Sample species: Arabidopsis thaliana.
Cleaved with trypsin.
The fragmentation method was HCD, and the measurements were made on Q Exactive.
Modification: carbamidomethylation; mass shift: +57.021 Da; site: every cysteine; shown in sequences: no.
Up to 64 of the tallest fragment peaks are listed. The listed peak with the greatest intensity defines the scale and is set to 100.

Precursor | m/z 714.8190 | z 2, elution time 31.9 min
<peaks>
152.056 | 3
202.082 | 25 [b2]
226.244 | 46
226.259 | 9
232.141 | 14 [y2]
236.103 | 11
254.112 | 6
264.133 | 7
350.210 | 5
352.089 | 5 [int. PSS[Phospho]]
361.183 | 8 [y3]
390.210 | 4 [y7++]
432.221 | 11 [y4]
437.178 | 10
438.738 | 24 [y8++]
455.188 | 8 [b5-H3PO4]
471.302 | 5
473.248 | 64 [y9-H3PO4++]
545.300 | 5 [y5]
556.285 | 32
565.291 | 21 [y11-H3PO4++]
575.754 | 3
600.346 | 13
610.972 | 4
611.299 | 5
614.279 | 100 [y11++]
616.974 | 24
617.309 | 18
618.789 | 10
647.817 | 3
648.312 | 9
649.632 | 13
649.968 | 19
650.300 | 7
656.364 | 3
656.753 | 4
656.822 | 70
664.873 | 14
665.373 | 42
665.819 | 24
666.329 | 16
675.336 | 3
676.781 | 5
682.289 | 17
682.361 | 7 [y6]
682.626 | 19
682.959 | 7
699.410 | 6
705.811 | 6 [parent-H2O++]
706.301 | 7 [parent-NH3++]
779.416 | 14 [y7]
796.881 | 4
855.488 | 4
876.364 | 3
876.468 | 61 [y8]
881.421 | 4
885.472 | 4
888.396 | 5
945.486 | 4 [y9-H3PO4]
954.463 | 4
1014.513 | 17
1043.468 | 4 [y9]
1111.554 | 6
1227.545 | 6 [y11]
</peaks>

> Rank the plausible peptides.
1. SNPSS[Phospho]PPHLAEGR: 99%

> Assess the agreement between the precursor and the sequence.
Theory gives m/z 714.8170; the error is then +2.8 ppm.

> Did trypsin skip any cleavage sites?
Count: 0.

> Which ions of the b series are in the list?
b2.